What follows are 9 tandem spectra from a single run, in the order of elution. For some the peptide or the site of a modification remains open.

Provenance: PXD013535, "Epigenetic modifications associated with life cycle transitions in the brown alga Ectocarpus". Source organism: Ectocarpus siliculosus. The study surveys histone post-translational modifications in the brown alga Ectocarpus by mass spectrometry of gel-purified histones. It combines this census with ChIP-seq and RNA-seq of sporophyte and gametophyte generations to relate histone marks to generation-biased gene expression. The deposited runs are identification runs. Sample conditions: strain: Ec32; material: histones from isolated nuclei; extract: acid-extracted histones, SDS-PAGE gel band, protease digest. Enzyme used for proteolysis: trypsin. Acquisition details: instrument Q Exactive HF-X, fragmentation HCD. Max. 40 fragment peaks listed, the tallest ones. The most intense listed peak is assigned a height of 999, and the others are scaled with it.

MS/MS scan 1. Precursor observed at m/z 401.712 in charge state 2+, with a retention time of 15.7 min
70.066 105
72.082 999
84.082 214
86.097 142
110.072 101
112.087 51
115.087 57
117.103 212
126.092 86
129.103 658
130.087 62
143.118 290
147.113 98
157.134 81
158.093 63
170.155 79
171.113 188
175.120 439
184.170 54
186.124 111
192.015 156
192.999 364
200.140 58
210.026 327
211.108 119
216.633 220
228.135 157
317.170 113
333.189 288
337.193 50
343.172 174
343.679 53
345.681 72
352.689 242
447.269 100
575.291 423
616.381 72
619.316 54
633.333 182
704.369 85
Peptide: unidentified

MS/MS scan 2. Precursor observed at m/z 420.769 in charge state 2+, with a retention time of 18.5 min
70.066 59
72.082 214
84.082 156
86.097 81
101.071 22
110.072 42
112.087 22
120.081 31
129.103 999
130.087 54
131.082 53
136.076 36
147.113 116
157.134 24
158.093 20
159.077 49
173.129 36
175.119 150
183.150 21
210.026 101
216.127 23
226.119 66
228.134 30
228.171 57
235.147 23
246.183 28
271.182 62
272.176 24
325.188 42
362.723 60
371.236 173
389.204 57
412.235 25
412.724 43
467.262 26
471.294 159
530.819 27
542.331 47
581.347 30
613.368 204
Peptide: VKAAPQVK (95%)
Identified fragments:
70.066 59 imm. P
72.082 214 imm. V
84.082 156 imm. K-NH3
86.097 81 ?
101.071 22 imm. Q
110.072 42 ?
112.087 22 ?
120.081 31 ?
129.103 999 y(1)-H2O+
130.087 54 y(1)-NH3+
131.082 53 ?
136.076 36 ?
147.113 116 y(1)+
157.134 24 ?
158.093 20 ?
159.077 49 ?
173.129 36 ?
175.119 150 ?
183.150 21 ?
210.026 101 ?
216.127 23 ?
226.119 66 ?
228.134 30 ?
228.171 57 b(2)+
235.147 23 ?
246.183 28 y(2)+
271.182 62 ?
272.176 24 ?
325.188 42 int(PQV)
362.723 60 y(7)-NH3++
371.236 173 y(7)++
389.204 57 ?
412.235 25 ?
412.724 43 ?
467.262 26 ?
471.294 159 y(4)+
530.819 27 ?
542.331 47 y(5)+
581.347 30 ?
613.368 204 y(6)+

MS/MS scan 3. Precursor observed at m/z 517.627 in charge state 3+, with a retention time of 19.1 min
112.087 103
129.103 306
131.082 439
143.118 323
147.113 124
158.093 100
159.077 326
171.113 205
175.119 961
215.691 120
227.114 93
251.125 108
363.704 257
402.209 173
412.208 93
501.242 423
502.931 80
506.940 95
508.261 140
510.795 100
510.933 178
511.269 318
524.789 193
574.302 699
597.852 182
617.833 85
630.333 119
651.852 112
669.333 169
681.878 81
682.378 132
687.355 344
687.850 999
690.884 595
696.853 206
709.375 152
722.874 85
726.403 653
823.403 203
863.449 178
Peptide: VAGESGKLTRYNKK (90%)
Identified fragments:
112.087 103 imm. R-NH3
129.103 306 y(1)-H2O+
131.082 439 ?
143.118 323 a(2)+
147.113 124 y(1)+
158.093 100 ?
159.077 326 ?
171.113 205 b(2)+
175.119 961 ?
215.691 120 ?
227.114 93 ?
251.125 108 ?
363.704 257 ?
402.209 173 ?
412.208 93 ?
501.242 423 ?
502.931 80 ?
506.940 95 ?
508.261 140 ?
510.795 100 ?
510.933 178 ?
511.269 318 ?
524.789 193 ?
574.302 699 ?
597.852 182 y(10)++
617.833 85 ?
630.333 119 ?
651.852 112 ?
669.333 169 ?
681.878 81 y(12)-H2O++
682.378 132 y(12)-H2O++ isotope
687.355 344 ?
687.850 999 ?
690.884 595 y(12)++
696.853 206 ?
709.375 152 ?
722.874 85 ?
726.403 653 y(13)++
823.403 203 ?
863.449 178 ?
Likely interfering peptide: SASRPARPGPAPGGDR [z=3] - b(2)+ 159.077, y(1)+ 175.119, b(4)+ 402.209, y(5)+ 501.242, y(7)+ 669.333, y(9)+ 823.403

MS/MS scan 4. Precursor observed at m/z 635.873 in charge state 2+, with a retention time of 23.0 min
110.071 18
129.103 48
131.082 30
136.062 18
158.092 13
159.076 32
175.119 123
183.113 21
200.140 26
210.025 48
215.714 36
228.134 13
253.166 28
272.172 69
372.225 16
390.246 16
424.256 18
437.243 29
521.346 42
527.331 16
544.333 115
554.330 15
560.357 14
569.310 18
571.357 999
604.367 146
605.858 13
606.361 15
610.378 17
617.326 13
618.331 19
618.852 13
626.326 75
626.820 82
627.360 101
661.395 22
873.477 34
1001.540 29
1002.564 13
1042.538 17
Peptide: LRYVEIKHGR (45%) / LRYVEVK[Methyl]HGR (15%)
The evidence is split between these peptides.
Identified fragments under the best match:
110.071 18 imm. H
129.103 48 ?
131.082 30 ?
136.062 18 ?
158.092 13 y(1)-NH3+
159.076 32 ?
175.119 123 y(1)+
183.113 21 ?
200.140 26 ?
210.025 48 ?
215.714 36 ?
228.134 13 ?
253.166 28 b(2)-NH3+
272.172 69 ?
372.225 16 ?
390.246 16 ?
424.256 18 ?
437.243 29 ?
521.346 42 ?
527.331 16 ?
544.333 115 ?
554.330 15 ?
560.357 14 ?
569.310 18 ?
571.357 999 ?
604.367 146 ?
605.858 13 ?
606.361 15 ?
610.378 17 y(5)+
617.326 13 ?
618.331 19 ?
618.852 13 ?
626.326 75 ?
626.820 82 ?
627.360 101 precursor-NH3++
661.395 22 ?
873.477 34 ?
1001.540 29 y(8)+
1002.564 13 ?
1042.538 17 ?

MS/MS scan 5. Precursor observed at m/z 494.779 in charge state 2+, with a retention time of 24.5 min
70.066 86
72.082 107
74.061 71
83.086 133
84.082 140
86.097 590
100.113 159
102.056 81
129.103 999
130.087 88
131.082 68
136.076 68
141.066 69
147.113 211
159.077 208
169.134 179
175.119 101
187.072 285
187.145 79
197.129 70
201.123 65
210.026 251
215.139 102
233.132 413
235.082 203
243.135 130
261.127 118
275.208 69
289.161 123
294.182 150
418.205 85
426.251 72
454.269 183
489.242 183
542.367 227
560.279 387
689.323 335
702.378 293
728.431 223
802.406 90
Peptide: M[Oxidation]LGEPGLKK (80%)
Identified fragments:
70.066 86 imm. P
72.082 107 ?
74.061 71 ?
83.086 133 ?
84.082 140 imm. K-NH3
86.097 590 imm. L/I
100.113 159 ?
102.056 81 imm. E
129.103 999 y(1)-H2O+
130.087 88 y(1)-NH3+
131.082 68 ?
136.076 68 ?
141.066 69 ?
147.113 211 y(1)+
159.077 208 ?
169.134 179 ?
175.119 101 ?
187.072 285 ?
187.145 79 ?
197.129 70 b(2)-CH4SO+
201.123 65 ?
210.026 251 ?
215.139 102 ?
233.132 413 a(2)+
235.082 203 ?
243.135 130 ?
261.127 118 b(2)+
275.208 69 y(2)+
289.161 123 ?
294.182 150 ?
418.205 85 ?
426.251 72 ?
454.269 183 ?
489.242 183 ?
542.367 227 y(5)+
560.279 387 ?
689.323 335 ?
702.378 293 ?
728.431 223 y(7)+
802.406 90 ?
Likely interfering peptide: GEIEAAEGGR [z=2] - y(1)+ 175.119, b(2)+ 187.072, y(3)+ 289.161, y(4)+ 418.205, y(5)+ 489.242, y(6)+ 560.279, y(7)+ 689.323, y(8)+ 802.406

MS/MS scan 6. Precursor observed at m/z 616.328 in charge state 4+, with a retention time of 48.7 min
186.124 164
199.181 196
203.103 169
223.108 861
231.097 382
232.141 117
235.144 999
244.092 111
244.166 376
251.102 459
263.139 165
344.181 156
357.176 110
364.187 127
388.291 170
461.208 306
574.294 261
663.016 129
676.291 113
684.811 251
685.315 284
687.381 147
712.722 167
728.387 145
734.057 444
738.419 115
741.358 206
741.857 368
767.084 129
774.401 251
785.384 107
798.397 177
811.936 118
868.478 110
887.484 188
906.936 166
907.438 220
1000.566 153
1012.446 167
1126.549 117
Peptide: YVNVNHIM[Oxidation]PTRYQVDIDLKK (90%)
Identified fragments:
186.124 164 ?
199.181 196 ?
203.103 169 ?
223.108 861 ?
231.097 382 ?
232.141 117 ?
235.144 999 a(2)+
244.092 111 ?
244.166 376 ?
251.102 459 ?
263.139 165 b(2)+
344.181 156 ?
357.176 110 ?
364.187 127 b(6)++
388.291 170 y(3)+
461.208 306 ?
574.294 261 ?
663.016 129 y(16)+++
676.291 113 ?
684.811 251 ?
685.315 284 ?
687.381 147 ?
712.722 167 ?
728.387 145 ?
734.057 444 y(18)+++
738.419 115 y(12)++
741.358 206 ?
741.857 368 ?
767.084 129 y(19)+++
774.401 251 ?
785.384 107 ?
798.397 177 ?
811.936 118 y(13)++
868.478 110 y(14)++
887.484 188 ?
906.936 166 ?
907.438 220 ?
1000.566 153 ?
1012.446 167 ?
1126.549 117 ?

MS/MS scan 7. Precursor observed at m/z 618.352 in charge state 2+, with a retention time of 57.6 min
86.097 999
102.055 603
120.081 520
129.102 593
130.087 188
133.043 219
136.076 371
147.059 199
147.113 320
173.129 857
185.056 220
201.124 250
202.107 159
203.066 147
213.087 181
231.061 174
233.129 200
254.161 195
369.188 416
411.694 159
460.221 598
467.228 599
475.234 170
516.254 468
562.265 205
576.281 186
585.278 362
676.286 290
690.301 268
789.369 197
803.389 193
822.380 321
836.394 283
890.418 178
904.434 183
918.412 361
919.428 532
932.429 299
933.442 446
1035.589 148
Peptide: TVNTTNFLVVK (35%)
Identified fragments:
86.097 999 imm. L/I
102.055 603 ?
120.081 520 imm. F
129.102 593 y(1)-H2O+
130.087 188 y(1)-NH3+
133.043 219 ?
136.076 371 ?
147.059 199 ?
147.113 320 y(1)+
173.129 857 a(2)+
185.056 220 ?
201.124 250 b(2)+
202.107 159 ?
203.066 147 ?
213.087 181 ?
231.061 174 ?
233.129 200 ?
254.161 195 ?
369.188 416 ?
411.694 159 ?
460.221 598 ?
467.228 599 ?
475.234 170 ?
516.254 468 ?
562.265 205 ?
576.281 186 ?
585.278 362 ?
676.286 290 ?
690.301 268 ?
789.369 197 ?
803.389 193 ?
822.380 321 ?
836.394 283 ?
890.418 178 ?
904.434 183 ?
918.412 361 ?
919.428 532 ?
932.429 299 ?
933.442 446 ?
1035.589 148 y(9)+

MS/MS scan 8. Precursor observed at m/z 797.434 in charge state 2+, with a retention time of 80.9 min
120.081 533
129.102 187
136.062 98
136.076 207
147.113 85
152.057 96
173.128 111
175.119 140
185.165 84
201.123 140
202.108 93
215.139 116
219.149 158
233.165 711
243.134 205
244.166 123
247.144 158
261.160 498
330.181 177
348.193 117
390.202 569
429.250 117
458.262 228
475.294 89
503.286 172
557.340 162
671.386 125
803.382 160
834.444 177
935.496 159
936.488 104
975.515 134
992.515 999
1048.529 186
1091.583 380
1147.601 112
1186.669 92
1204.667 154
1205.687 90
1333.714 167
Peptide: FIELVGTYNPLATR (99%)
Identified fragments:
120.081 533 imm. F
129.102 187 ?
136.062 98 ?
136.076 207 imm. Y
147.113 85 ?
152.057 96 ?
173.128 111 ?
175.119 140 y(1)+
185.165 84 ?
201.123 140 ?
202.108 93 ?
215.139 116 int(IE-CO)
219.149 158 ?
233.165 711 a(2)+
243.134 205 int(IE)
244.166 123 ?
247.144 158 ?
261.160 498 b(2)+
330.181 177 ?
348.193 117 ?
390.202 569 b(3)+
429.250 117 ?
458.262 228 ?
475.294 89 a(4)+
503.286 172 b(4)+
557.340 162 y(5)+
671.386 125 y(6)+
803.382 160 ?
834.444 177 y(7)+
935.496 159 y(8)+
936.488 104 ?
975.515 134 ?
992.515 999 y(9)+
1048.529 186 ?
1091.583 380 y(10)+
1147.601 112 ?
1186.669 92 ?
1204.667 154 y(11)+
1205.687 90 ?
1333.714 167 y(12)+

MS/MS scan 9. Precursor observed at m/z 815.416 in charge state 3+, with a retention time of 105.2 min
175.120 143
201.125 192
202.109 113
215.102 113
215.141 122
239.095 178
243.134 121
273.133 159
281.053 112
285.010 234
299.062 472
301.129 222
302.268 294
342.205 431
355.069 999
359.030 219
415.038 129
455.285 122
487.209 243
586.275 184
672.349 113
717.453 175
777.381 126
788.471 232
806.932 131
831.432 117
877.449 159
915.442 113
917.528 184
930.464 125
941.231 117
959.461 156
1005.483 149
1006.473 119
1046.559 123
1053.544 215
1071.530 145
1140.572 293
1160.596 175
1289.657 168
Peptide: not identified